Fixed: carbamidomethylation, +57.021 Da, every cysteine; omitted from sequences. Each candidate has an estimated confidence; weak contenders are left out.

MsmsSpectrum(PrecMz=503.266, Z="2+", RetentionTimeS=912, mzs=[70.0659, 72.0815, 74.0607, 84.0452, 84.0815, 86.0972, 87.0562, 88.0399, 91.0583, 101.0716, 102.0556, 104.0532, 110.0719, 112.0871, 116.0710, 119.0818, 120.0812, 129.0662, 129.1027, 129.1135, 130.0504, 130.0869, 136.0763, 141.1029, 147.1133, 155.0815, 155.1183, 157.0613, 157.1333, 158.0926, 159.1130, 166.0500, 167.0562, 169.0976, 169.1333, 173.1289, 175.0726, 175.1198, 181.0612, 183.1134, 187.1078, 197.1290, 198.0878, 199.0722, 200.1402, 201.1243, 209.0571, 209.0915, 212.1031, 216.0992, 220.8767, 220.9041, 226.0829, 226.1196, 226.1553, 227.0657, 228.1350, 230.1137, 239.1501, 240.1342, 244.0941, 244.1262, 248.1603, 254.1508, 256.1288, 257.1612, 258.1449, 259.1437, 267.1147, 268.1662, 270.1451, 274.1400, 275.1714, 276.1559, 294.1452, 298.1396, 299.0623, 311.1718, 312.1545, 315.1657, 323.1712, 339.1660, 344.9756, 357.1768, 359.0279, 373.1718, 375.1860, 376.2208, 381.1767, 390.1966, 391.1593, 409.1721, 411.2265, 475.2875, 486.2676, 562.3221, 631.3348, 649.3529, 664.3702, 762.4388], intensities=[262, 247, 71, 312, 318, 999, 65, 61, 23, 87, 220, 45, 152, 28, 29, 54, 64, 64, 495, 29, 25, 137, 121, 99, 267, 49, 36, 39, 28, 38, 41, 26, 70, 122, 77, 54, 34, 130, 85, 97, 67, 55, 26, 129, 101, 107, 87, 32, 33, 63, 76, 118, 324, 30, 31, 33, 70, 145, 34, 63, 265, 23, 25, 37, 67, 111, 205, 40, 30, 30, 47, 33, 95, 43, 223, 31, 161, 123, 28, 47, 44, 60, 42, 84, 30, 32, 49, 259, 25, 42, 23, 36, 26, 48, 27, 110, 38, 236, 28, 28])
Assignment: ENISSVTQK - secure
Calculated mass: 1004.5138 Da
Cleavages seen: 7 of 8
Source protein: Malate:quinone oxidoreductase (PF3D7_0616800, C6KT09)
Residues: 159-167
Measured neutral mass: 1004.517 Da
Stretches of unproven order: E1-N2
Assignments: y1 (147.11) | y2 (275.17) | y3 (376.22) | y4 (475.29) | y5 (562.32) | y6 (649.35) | y7 (762.44) | b2 (244.09) | b3 (357.18) | y1-H2O (129.10) | y1-NH3 (130.09) | y2-H2O (257.16) | y2-NH3 (258.14) | b2-H2O (226.08) | b2-NH3 (227.07) | b3-H2O (339.17) | a1 (102.06) | a2 (216.10) | internal SSV-H2O (256.13) | internal SSV (274.14) | internal NIS (315.17) | internal SSVT (375.19) | imm V (72.08) | imm T (74.06) | imm E-H2O (84.05) | imm K-NH3 (84.08) | imm L/I (86.10) | imm N (87.06) | imm Q (101.07)

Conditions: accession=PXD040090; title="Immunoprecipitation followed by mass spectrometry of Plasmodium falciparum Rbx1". Origin (species): Plasmodium falciparum 3D7. Interaction partners of the Plasmodium falciparum RING-box protein Rbx1 were identified by Myc-Trap immunoprecipitation from parasites episomally expressing myc-tagged PfRbx1. Wild type D10 parasites processed the same way served as the control, with three experiments each. Sample conditions: genotype: episomal PfRbx1-myc expression; treatment: Myc-Trap immunoprecipitation; extract: anti-Myc immunoprecipitate eluate. Digestion enzyme: trypsin. Acquisition: HCD on Q Exactive HF.